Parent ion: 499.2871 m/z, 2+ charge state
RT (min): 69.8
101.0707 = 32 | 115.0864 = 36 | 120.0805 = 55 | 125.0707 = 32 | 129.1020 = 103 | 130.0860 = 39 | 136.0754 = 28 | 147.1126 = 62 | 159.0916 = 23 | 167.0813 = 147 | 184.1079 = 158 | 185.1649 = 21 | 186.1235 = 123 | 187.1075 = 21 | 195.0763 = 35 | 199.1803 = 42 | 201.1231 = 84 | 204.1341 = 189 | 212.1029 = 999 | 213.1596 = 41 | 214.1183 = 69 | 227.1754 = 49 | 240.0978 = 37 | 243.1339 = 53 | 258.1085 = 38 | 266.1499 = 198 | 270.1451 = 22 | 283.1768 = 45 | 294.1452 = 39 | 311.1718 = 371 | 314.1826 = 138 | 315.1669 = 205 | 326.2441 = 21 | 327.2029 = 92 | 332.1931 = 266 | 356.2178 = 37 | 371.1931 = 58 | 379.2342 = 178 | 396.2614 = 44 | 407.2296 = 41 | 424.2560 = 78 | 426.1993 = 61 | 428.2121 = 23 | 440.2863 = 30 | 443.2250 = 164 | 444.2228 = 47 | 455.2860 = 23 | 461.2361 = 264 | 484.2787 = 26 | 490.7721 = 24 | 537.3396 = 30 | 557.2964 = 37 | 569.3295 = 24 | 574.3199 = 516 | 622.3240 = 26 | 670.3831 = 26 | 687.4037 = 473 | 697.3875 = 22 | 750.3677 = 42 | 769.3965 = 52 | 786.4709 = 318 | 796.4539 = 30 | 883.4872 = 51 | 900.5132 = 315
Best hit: PNVLLEQGK
Probability: 0.99
Error: -0.7 ppm; Intensity explained: 84%; Bond coverage: 8 of 8; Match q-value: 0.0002; From protein: Citrate synthase, mitochondrial (CS, O75390); Residues: 385-393; Termini: one end was not made by the enzyme
Assignments: 101.0707 (immonium Q), 129.1020 (y1-H2O), 130.0860 (y1-NH3), 147.1126 (y1), 184.1079 (a2), 185.1649 (int VL-CO), 186.1235 (y2-H2O), 187.1075 (y2-NH3), 195.0763 (b2-NH3), 199.1803 (int LL-CO), 204.1341 (y2), 212.1029 (b2), 213.1596 (int VL), 214.1183 (int NV), 227.1754 (int LL), 240.0978 (int EQ-H2O), 243.1339 (int LE), 258.1085 (int EQ), 283.1768 (a3), 294.1452 (b3-NH3), 311.1718 (b3), 314.1826 (y3-H2O), 315.1669 (y3-NH3), 326.2441 (int VLL), 327.2029 (int NVL), 332.1931 (y3), 356.2178 (int LLE), 371.1931 (int LEQ), 396.2614 (a4), 407.2296 (b4-NH3), 424.2560 (b4), 428.2121 (int LEQG), 440.2863 (int NVLL), 443.2250 (y4-H2O), 455.2860 (int VLLE), 461.2361 (y4), 484.2787 (int LLEQ), 490.7721 (prec-NH3++), 537.3396 (b5), 557.2964 (y5-NH3), 574.3199 (y5), 670.3831 (y6-NH3), 687.4037 (y6), 786.4709 (y7), 883.4872 (y8-NH3), 900.5132 (y8)

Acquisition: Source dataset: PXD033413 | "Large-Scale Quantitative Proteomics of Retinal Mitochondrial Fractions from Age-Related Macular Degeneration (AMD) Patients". The biological material was derived from Homo sapiens. The sample: material: retinal pigment epithelium, organelle-enriched fraction; clinical group: no AMD (Minnesota Grading System stage 1). The proteins had been digested by trypsin. The measurements were made on Orbitrap Fusion Lumos.